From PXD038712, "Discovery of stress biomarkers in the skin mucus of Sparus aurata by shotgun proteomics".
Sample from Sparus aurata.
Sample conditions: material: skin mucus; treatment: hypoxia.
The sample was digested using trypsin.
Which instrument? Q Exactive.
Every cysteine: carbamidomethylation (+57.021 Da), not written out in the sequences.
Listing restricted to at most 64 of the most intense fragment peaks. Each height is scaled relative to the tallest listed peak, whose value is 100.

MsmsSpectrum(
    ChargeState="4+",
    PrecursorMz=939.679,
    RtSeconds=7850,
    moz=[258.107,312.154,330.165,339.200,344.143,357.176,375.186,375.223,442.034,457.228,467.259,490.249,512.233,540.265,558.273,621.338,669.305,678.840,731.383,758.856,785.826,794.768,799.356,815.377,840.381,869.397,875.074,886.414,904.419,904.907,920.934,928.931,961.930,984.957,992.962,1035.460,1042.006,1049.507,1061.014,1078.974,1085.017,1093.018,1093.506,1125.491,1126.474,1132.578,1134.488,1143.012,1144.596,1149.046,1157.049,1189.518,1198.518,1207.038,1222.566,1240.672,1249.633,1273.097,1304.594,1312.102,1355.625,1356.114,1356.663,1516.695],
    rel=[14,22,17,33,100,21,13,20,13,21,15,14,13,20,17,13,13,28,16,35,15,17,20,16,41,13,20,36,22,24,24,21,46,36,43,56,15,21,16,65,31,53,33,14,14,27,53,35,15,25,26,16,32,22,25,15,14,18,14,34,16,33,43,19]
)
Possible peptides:
1. DLDLTEQACSPLQQSFNEYCPDIQRQEDEVK - very strong
PTMs: only the fixed ones; Chemical formula: C157H243N43O60S2; Monoisotopic mass: 3754.6727 Da; Intensity explained: 59%; Bonds covered: 19 of 30; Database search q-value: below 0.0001; Source protein: Envoplakin-like (LOC115575925, A0A671U1Y1); Position in protein: 671-701
Peak identities: [(344.143, "b3"), (1078.974, "y17++"), (1035.460, "y16++"), (1134.488, "y18-NH3++"), (961.930, "y15++"), (1356.663, "y11"), (840.381, "y13++"), (886.414, "b8"), (758.856, "y12++"), (1143.012, "y18++"), (1312.102, "y21++"), (339.200, "int PLQ"), (1198.518, "y19-NH3++"), (678.840, "y11++"), (904.907, "y14++"), (312.154, "int DLT-H2O"), (1207.038, "y19++"), (457.228, "b4"), (357.176, "int DIQ"), (540.265, "b5-H2O"), (375.223, "y3"), (875.074, "y21+++"), (1516.695, "y12"), (330.165, "int DLT"), (558.273, "b5"), (1355.625, "y22++"), (815.377, "b7"), (467.259, "int PLQQ"), (1144.596, "y9"), (258.107, "int EQ"), (490.249, "y4"), (869.397, "b8-NH3"), (669.305, "b6-H2O")]